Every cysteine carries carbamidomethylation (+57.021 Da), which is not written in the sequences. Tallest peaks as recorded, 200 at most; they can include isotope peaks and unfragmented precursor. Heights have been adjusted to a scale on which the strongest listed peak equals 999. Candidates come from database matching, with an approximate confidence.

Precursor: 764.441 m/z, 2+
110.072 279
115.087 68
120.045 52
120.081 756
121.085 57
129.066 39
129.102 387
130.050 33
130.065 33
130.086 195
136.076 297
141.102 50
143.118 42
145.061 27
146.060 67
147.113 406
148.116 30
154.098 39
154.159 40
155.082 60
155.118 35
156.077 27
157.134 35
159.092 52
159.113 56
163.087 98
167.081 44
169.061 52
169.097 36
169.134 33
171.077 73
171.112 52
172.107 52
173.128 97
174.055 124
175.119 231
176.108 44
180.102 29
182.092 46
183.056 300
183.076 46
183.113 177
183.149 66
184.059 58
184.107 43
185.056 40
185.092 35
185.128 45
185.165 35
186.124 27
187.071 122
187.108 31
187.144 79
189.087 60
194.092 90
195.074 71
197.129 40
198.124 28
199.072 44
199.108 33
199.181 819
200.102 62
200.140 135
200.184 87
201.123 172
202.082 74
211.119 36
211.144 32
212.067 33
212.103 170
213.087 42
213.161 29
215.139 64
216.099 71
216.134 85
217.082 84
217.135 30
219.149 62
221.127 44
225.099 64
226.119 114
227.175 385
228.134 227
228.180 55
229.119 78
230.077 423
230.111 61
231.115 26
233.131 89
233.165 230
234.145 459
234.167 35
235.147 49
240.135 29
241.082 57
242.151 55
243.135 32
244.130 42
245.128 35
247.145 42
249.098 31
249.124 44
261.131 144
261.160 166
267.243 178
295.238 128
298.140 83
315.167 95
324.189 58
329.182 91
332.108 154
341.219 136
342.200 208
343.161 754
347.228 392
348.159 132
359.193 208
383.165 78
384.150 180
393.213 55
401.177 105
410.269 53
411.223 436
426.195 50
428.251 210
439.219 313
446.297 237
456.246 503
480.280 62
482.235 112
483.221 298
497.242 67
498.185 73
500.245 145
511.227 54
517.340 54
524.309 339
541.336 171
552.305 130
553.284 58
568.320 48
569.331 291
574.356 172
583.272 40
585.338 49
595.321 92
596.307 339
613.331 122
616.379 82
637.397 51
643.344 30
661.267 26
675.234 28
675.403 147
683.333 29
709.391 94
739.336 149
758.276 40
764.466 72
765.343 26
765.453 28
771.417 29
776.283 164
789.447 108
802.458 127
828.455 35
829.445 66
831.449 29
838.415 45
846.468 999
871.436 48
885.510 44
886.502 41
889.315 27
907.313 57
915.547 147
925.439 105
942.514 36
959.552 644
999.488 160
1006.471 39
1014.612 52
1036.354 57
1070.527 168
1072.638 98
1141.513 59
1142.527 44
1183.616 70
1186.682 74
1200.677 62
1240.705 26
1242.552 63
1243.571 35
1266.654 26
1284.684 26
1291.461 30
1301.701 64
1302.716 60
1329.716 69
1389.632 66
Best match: LLDNLIGNTGAVISK - 99%
Molecular formula: C67H118N18O22; Theoretical neutral mass: 1526.8668 Da; Matched intensity: 41%; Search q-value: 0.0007
Fragment annotation: y1-H2O (129.102), y1-NH3 (130.086), y1 (147.113), y1 isotope (148.116), a2 (199.181), a2 isotope (200.184), internal TGA-H2O (212.103), y2-H2O (216.134), y2-H2O isotope (217.135), b2 (227.175), internal GAV (228.134), b2 isotope (228.180), internal TGA (230.111), y2 (234.145), y2 isotope (235.147), b3-H2O (324.189), internal TGAV (329.182), internal NLI (341.219), b3 (342.200), internal LDN (343.161), y3 (347.228), a4 (428.251), b4-NH3 (439.219), y4 (446.297), b4 (456.246), y10 2+ (480.280), y5 (517.340), a5 (541.336), b5-NH3 (552.305), b5 (569.331), y6 (574.356), y7 (675.403), y8 (789.447), y9-H2O (828.455), y9-NH3 (829.445), y9 (846.468), y10 (959.552), y11 (1072.638), y12 (1186.682), y13-NH3 (1284.684), y13 (1301.701)

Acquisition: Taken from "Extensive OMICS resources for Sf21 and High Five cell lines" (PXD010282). Organisms in this study: Spodoptera frugiperda and Trichoplusia ni. Enzyme used for proteolysis: trypsin. Fragment m/z values are singly charged equivalents where a charge could be assigned, and as recorded otherwise.